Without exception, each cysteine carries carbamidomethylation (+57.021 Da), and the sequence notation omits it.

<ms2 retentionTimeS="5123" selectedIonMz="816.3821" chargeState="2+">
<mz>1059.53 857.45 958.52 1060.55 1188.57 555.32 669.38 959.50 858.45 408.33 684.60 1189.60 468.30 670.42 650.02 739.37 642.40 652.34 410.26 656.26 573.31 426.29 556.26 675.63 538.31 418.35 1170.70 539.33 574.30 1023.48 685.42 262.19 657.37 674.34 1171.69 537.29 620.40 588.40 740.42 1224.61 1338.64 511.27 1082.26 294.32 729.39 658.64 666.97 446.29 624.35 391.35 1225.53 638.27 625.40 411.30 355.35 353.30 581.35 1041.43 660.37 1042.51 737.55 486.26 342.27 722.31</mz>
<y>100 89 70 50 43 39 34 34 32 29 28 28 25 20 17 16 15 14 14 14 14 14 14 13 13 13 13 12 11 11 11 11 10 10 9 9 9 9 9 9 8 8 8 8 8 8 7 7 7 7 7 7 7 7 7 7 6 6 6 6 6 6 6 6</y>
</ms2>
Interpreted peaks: 294.32 is y2, 391.35 is y3-NH3, 408.33 is y3, 426.29 is b4-H2O, 537.29 is y4-H2O, 538.31 is y4-NH3, 555.32 is y4, 573.31 is b5, 650.02 is y11-H2O++, 652.34 is y5-NH3, 656.26 is b6-H2O, 669.38 is y5, 674.34 is b6, 857.45 is y7, 858.45 is y7 isotope, 958.52 is y8, 959.50 is y8 isotope, 1041.43 is y9-H2O, 1059.53 is y9, 1060.55 is y9 isotope, 1188.57 is y10, 1189.60 is y10 isotope, 1224.61 is b11, 1225.53 is b11 isotope, 1338.64 is b12
Interpretation: LDSQETTSTNFNFK (prob. 99%)
PTMs: none; Elemental formula: C70H106N18O27; Theoretical neutral mass: 1630.7475 Da; Precursor mass error: +1.3 ppm; Explained intensity: 63%; Organism: Bdellovibrio bacteriovorus; Observed mass: 1630.750 Da

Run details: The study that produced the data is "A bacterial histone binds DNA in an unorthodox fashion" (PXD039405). Sample details: organism: Bdellovibrio bacteriovorus; material: cells; extract: sucrose gradient top fraction (soluble cytosolic proteins); method: LTQ Orbitrap Velos, CID, 120 min stepped gradient. Proteolysis: trypsin. Fragmentation | CID. Fragments were measured at unit resolution, so match them within 0.5 m/z.